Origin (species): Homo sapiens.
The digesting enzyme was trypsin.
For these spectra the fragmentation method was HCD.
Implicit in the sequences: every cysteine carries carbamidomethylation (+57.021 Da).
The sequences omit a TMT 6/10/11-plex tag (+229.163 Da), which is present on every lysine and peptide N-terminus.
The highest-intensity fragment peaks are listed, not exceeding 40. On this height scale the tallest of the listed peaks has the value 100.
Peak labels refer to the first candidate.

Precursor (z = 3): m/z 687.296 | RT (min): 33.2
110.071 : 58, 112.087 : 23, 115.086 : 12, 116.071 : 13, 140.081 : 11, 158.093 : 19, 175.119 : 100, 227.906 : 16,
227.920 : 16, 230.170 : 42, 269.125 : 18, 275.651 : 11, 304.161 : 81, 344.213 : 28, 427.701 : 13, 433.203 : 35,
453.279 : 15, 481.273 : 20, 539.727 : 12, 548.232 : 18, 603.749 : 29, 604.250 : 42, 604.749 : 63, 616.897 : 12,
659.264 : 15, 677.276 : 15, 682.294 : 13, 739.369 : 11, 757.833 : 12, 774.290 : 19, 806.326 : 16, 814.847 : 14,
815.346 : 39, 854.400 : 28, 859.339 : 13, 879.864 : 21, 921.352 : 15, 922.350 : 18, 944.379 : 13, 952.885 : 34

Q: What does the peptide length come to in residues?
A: 15 residues.

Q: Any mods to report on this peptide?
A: No modification to report.

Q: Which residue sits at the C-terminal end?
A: It is arginine (R).

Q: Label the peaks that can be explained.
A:
175.119  y1
304.161  y2
433.203  y3
548.232  y4
677.276  y5
921.352  y7
603.749  y9++
344.213  b1
481.273  b2
739.369  b5
854.400  b6
427.701  b6++
158.093  y1-NH3
659.264  y5-H2O
275.651  b3-H2O++
453.279  a2
110.071  imm H
112.087  imm R-NH3
230.170  tag ion
604.250  y9++ iso1

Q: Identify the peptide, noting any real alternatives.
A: NHSGNDERDEEDEER
Certainty: 99%
Alternative assignments: none found

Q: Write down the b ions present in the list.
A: b1, b2, b5 and b6.